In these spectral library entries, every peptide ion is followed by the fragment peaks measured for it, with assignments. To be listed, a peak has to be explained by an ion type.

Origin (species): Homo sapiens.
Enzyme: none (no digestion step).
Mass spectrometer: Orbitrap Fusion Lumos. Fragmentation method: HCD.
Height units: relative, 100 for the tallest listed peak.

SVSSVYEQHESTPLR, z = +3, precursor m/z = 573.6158
(136.075) 10 imm Y
(159.113) 100 a2+
(175.071) 3 internal SS
(175.119) 5 y1+
(187.107) 28 b2+
(256.129) 12 b3-H2O+
(274.139) 9 b3+
(293.112) 3 internal YE
(343.160) 3 b4-H2O+
(385.255) 7 y3+
(539.768) 4 y9-H2O++
(548.772) 6 y9++
(630.303) 29 y10++
(679.838) 12 y11++
(702.378) 15 y6+
(723.353) 14 y12++
(757.863) 8 y13-H2O++
(758.362) 9 y13-NH3++
(766.870) 80 y13++
(839.436) 18 y7+
(967.495) 12 y8+
(1096.538) 10 y9+
(1259.603) 8 y10+
Estimated probability: 0.99